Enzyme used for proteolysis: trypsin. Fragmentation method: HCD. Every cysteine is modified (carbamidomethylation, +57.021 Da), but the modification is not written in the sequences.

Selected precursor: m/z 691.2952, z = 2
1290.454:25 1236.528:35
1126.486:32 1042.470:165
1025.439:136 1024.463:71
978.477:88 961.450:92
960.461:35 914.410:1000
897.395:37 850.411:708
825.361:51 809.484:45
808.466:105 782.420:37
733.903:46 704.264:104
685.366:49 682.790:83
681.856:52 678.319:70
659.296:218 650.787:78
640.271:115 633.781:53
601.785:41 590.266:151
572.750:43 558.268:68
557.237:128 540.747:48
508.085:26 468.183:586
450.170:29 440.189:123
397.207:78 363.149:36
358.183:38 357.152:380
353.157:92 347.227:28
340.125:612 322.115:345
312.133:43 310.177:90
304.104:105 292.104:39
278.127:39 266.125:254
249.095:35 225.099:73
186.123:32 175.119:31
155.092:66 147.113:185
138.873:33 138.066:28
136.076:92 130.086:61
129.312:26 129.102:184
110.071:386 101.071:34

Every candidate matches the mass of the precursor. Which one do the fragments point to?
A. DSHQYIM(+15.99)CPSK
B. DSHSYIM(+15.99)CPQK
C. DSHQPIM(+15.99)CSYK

C = DSHQPIM(+15.99)CSYK. Matches among the b and y ions: 7 for A, 5 for B and 13 for C.

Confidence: near certain
Peak annotations: 914.410 = y(7); 850.411 = y(7)-CH4SO; 340.125 = b(3); 468.183 = b(4); 110.071 = imm(H); 322.115 = b(3)-H2O; 266.125 = int HQ; 659.296 = precursor-CH4SO^2+; 147.113 = y(1); 129.102 = y(1)-H2O; 1042.470 = y(8); 590.266 = y(9)^2+; 1025.439 = y(8)-NH3; 557.237 = y(4); 440.189 = a(4); 640.271 = y(5)-CH4SO; 704.264 = y(5); 136.076 = imm(Y); 353.157 = int SHQ; 310.177 = y(2); 682.790 = precursor-NH3^2+; 397.207 = y(3); 225.099 = int SH; 1024.463 = y(8)-H2O; 678.319 = b(6); 558.268 = y(9)-CH4SO^2+; 130.086 = y(1)-NH3; 633.781 = y(10)^2+; 825.361 = b(7); 312.133 = a(3); 601.785 = y(10)-CH4SO^2+; 101.071 = imm(Q); 450.170 = b(4)-H2O